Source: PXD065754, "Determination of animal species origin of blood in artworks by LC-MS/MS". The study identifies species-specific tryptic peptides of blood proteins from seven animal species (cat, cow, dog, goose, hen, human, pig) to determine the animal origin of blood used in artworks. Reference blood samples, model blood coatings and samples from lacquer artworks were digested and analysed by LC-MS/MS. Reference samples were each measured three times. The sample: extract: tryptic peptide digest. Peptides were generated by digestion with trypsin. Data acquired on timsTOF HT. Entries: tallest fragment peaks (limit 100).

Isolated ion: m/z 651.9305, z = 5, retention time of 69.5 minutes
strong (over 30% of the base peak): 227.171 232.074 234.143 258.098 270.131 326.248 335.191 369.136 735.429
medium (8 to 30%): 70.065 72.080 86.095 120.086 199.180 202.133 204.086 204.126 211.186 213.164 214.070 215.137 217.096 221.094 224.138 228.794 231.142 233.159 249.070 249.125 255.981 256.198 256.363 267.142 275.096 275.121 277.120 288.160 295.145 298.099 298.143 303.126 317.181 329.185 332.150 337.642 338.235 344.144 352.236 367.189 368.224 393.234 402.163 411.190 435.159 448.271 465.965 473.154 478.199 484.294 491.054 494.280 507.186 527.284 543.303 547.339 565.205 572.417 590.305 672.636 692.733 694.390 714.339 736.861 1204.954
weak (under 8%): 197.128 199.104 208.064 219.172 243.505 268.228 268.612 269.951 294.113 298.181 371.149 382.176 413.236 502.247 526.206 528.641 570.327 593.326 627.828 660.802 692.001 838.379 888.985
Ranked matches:
* AC[+57.0215]HHPAEFTPAVHASLDKFFSAVSTVLTSK (confidence 85%)
Modified residues: carbamidomethylation on C2 | Formula: C147H223N39O43S | Theoretical neutral mass: 3254.6183 Da | Intensity explained: 28% | Precursor neutral mass: 3254.616 Da | Cleavage: one end was not made by the enzyme | Order taken from the database: A1-C2, H4-A6, F8-F19, F20-V23, S24-T25, S29-K30
Peak labels: 335.191 = y3 | 234.143 = y2 | 232.074 = b2 | 369.136 = b3 | 735.429 = y7 | 72.080 = imm. V | 70.065 = imm. P | 547.339 = y5 | 337.642 = b6++ | 317.181 = y3-H2O | 402.163 = b7++ | 86.095 = imm. L/I | 448.271 = y4 | 382.176 = internal-FFS | 570.327 = y11++